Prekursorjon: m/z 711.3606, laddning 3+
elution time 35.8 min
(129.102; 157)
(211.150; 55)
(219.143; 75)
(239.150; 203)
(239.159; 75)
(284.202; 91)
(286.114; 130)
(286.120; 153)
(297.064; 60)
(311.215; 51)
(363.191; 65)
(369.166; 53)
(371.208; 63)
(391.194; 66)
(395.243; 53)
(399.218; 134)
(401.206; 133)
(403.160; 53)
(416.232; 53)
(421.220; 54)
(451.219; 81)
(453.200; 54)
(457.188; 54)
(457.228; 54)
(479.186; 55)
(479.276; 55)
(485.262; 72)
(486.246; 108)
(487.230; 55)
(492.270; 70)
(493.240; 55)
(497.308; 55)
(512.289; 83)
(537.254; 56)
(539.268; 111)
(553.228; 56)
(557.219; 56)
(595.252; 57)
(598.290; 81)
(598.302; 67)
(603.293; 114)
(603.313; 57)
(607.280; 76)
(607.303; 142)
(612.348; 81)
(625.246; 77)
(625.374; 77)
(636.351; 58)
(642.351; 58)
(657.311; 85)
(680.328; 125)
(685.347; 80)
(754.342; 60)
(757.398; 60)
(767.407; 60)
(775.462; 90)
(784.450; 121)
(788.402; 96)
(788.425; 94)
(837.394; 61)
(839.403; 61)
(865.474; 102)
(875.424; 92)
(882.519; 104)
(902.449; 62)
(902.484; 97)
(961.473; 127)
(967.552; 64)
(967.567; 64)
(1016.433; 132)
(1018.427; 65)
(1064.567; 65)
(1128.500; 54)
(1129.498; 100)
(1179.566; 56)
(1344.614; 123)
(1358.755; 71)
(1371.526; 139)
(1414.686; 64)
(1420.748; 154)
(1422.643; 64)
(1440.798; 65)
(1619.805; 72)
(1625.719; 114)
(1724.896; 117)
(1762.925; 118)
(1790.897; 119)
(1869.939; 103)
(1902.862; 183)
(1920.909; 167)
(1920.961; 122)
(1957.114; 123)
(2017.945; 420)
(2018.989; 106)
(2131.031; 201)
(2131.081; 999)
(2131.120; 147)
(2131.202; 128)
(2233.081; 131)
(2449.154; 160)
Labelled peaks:
| m/z | ion |
|---|---|
| 557.22 | y4 |
| 1016.43 | y8 |
| 1129.50 | y9 |
| 1344.61 | y11 |
| 754.34 | y12(2+) |
| 1790.90 | y15 |
| 961.47 | y16(2+) |
| 2018.99 | y17 |
| 211.15 | b2 |
| 399.22 | b4 |
| 512.29 | b5 |
| 625.37 | b6 |
| 788.43 | b7 |
| 371.21 | a4 |
Candidate peptides: {"IPMGLLYSKINNCKFDEF": "90%"}
Modifications: none
Explained intensity: 13%
Cleavages seen: 10 of 17
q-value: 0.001
Protein's organism: Bos taurus
Residues whose order the peaks leave open: S8-K9, N11-K14, F15-F18

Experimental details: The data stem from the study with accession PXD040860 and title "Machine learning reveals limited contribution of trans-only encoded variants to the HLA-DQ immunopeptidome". Organism: Homo sapiens. Sample details: run type: fraction series; strain: IHW09013; material: HLA-homozygous B lymphoblastoid cells; medium: RPMI with 15% fetal bovine serum and sodium pyruvate; extract: HLA-DQ-bound peptides (SPVL3 antibody affinity eluate); fraction: RP-HPLC fraction 26. Enzyme field: none; sample not digested. The instrument in this experiment was TripleTOF 5600.